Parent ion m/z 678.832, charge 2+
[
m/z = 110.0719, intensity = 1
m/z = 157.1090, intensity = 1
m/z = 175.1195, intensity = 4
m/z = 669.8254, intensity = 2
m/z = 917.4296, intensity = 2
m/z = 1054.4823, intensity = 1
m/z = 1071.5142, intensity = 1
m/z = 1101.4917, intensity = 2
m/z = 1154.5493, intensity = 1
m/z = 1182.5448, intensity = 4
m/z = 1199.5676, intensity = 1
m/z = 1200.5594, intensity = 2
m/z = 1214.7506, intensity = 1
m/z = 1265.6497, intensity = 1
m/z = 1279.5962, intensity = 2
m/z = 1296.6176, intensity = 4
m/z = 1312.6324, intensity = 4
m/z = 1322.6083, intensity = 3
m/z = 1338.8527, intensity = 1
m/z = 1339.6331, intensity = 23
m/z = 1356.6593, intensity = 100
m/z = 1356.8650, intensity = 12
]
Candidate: RVTGNC(cam)TQHQR
ID confidence: 90%
Mods: carbamidomethylation on C6
Bonds covered: 5 of 10
Source protein: Small ribosomal subunit protein bS18 (rpsR2, A0ABY3Z251)
Precursor neutral mass: 1355.649 Da
Stretches of unproven order: T3-Q8
Annotated peaks: 1356.6593 parent, 1182.5448 b10, 175.1195 y1, 1200.5594 y10, 1101.4917 y9, 669.8254 parent-18^2, 917.4296 b8, 1054.4823 b9, 1154.5493 a10, 157.1090 y1-18, 110.0719 immonium H

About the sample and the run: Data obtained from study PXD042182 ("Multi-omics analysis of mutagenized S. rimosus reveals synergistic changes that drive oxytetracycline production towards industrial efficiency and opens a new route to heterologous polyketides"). Taxon: Streptomyces rimosus subsp. rimosus. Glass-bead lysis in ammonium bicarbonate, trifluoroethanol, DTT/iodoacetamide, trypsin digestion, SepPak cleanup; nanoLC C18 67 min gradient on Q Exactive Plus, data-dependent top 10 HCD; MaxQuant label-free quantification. Sample details: material: cells. Digestion of the proteins employed trypsin. Multiply charged fragments may be listed at their singly charged m/z, since the data were charge-deconvoluted.